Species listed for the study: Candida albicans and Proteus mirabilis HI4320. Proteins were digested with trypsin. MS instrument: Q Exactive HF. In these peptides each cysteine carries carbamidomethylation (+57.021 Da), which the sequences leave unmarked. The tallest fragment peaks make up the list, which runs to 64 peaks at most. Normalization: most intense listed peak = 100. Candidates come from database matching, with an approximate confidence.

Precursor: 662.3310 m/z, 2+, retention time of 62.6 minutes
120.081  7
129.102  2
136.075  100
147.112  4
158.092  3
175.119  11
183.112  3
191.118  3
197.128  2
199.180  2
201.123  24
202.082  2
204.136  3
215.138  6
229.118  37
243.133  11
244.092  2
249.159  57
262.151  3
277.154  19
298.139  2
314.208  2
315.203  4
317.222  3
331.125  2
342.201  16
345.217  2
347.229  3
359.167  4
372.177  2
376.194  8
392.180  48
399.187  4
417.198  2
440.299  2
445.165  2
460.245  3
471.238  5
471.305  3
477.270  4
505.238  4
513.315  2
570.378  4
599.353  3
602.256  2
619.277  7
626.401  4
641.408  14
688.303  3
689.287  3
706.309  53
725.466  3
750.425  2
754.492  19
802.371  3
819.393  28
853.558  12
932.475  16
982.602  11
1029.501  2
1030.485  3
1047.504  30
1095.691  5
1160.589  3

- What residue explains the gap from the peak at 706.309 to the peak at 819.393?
  Gap of 113.084 observed, consistent with residue mass 113.084 for leucine or isoleucine (L/I).

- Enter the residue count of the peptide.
  Residue count: 11.

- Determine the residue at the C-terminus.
  Arginine, i.e. R.

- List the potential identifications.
  YLDLISNENSR
Conf.: almost certain, 99%

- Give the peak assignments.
  136.075: immonium Y | 249.159: a2 | 706.309: y6 | 392.180: b3 | 1047.504: y9 | 819.393: y7 | 201.123: int. IS | 277.154: b2 | 932.475: y8 | 175.119: y1 | 376.194: y3 | 619.277: y5 | 359.167: y3-NH3 | 505.238: y4 | 689.287: y6-NH3 | 262.151: y2 | 1160.589: y10 | 183.112: int. IS-H2O | 158.092: y1-NH3 | 688.303: y6-H2O | 802.371: y7-NH3 | 1030.485: y9-NH3 | 202.082: int. SN | 1029.501: y9-H2O | 331.125: int. SNE | 314.208: int. LIS | 602.256: y5-NH3 | 445.165: int. SNEN | 244.092: int. NE
Probably co-isolated: VEIEVIAVRPAK (2+, m/z 662.40): 147.112: y1 | 229.118: b2 | 315.203: y3 | 342.201: b3 | 471.305: y4 | 641.408: y6 | 754.492: y7 | 853.558: y8 | 982.602: y9 | 1095.691: y10